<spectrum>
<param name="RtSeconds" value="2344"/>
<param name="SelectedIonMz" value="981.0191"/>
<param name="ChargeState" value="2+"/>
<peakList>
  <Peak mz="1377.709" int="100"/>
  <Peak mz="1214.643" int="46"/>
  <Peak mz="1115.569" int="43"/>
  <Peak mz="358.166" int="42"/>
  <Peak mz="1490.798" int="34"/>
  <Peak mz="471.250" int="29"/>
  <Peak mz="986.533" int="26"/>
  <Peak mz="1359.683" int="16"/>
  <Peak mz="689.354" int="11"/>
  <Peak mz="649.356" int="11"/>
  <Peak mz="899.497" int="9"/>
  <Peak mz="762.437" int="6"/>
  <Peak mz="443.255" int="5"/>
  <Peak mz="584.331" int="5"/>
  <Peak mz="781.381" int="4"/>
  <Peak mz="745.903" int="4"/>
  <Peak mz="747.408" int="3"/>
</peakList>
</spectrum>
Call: LDELIYVESHLSNLSTK (high)
Modified residues: none; Precursor mass error: +4.2 ppm; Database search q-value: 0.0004; From protein: Phosphoribulokinase, chloroplastic (At1g32060, P25697); Protein positions: 326-342; Organism: Arabidopsis thaliana; Observed mass: 1960.024 Da; Residues the ladder does not order: L1-E3, S12-K17
Explained peaks: y12 (1377.709); y11 (1214.643); y10 (1115.569); b3 (358.166); y13 (1490.798); b4 (471.250); y9 (986.533); y12-H2O (1359.683); y12(2+) (689.354); y6 (649.356); y8 (899.497); y7 (762.437); a4 (443.255); b5 (584.331); y13(2+) (745.903); b6 (747.408)

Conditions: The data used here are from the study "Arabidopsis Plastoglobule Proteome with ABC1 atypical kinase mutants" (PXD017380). Organism of origin: Arabidopsis thaliana. The study asks how loss of ABC1 atypical kinases changes the protein composition of chloroplast plastoglobules and thylakoids in Arabidopsis. Wild type and null mutants abc1k1, abc1k3 and abc1k6 were grown on soil, and plastoglobule and thylakoid proteins were separated on two gels (biological replicates). Each lane was cut into gel slices and analysed by label-free LC-MS/MS. Recorded for this sample: strain: Col-0; time: 2.5 weeks growth; medium: soil, 16 hour photoperiod. The protease used was trypsin. Source instrument: Q Exactive.